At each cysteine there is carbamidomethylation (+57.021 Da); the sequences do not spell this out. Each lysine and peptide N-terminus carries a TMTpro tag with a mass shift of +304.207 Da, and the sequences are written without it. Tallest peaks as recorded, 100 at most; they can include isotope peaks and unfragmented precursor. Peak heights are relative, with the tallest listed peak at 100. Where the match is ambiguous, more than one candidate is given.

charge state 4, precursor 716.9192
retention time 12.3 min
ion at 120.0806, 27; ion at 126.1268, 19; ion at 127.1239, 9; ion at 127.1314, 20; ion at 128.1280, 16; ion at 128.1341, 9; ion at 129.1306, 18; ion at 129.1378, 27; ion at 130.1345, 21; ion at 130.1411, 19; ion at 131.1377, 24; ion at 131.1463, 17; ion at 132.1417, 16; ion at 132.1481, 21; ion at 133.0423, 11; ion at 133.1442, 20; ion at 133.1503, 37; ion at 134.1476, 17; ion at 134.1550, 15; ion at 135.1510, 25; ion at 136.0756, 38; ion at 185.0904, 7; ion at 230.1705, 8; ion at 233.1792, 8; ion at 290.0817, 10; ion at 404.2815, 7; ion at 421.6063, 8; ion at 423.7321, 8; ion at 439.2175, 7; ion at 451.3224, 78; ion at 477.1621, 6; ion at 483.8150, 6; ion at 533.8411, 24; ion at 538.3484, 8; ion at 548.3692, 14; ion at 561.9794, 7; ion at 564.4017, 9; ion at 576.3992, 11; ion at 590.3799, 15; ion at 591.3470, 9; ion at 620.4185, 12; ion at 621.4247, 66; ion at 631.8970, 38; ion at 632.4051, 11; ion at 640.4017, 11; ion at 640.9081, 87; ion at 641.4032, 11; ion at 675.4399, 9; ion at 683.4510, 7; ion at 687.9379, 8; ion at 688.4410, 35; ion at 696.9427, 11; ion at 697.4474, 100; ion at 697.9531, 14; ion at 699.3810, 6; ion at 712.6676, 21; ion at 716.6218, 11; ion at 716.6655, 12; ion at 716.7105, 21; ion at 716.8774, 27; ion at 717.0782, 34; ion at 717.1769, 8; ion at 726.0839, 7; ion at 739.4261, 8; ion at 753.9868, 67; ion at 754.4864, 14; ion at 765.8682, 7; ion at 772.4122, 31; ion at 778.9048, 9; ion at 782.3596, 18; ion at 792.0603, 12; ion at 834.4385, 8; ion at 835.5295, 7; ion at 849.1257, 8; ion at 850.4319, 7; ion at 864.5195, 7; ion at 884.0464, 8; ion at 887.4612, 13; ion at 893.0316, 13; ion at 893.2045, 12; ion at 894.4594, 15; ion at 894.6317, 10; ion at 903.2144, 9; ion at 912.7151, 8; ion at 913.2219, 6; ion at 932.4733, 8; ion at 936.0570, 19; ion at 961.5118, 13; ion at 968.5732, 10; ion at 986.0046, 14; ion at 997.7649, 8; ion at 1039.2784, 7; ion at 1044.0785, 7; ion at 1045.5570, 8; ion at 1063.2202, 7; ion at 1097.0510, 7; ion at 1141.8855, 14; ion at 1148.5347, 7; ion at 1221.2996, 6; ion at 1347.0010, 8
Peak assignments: 451.3224 y1, 564.4017 y2, 621.4247 y3, 533.8411 b4^2, 590.3799 b5^2, 640.9081 b6^2, 697.4474 b7^2, 753.9868 b8^2, 835.5295 b9^2, 893.0316 b10^2, 834.4385 y12-H2O^2, 631.8970 b6-H2O^2, 688.4410 b7-H2O^2, 884.0464 b10-H2O^2, 712.6676 prec-NH3^4, 290.0817 CE internal, 133.0423 immonium C(cam), 136.0756 immonium Y, 126.1268 reporter ion, 127.1239 reporter ion, 127.1314 reporter ion, 128.1280 reporter ion, 128.1341 reporter ion, 129.1306 reporter ion, 129.1378 reporter ion, 130.1345 reporter ion, 130.1411 reporter ion, 131.1377 reporter ion, 131.1463 reporter ion, 132.1417 reporter ion, 132.1481 reporter ion, 133.1442 reporter ion, 133.1503 reporter ion, 134.1476 reporter ion, 134.1550 reporter ion, 135.1510 reporter ion, 697.9531 b7^2 isotope, 754.4864 b8^2 isotope
Best candidate: KVETITIIYDCEGLGLK (confidence 0.99)
Error: -2.6 ppm
Matched intensity: 60%
Backbone bonds with an ion: 10 of 16
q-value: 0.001
From protein: SEC14-like protein 2 (SEC14L2, O76054)
Location: 145-161
Neutral mass: 2863.648 Da
Order not fixed by the main ion series: K1-T4, C11-L14

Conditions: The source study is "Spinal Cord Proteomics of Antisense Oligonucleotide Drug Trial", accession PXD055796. The sample material stems from Homo sapiens. Sample conditions: run type: fraction series; material: spinal cord tissue; extract: high-pH reversed-phase peptide fraction; fraction: 23. The protease here was trypsin. Data were collected with HCD fragmentation on Orbitrap Astral.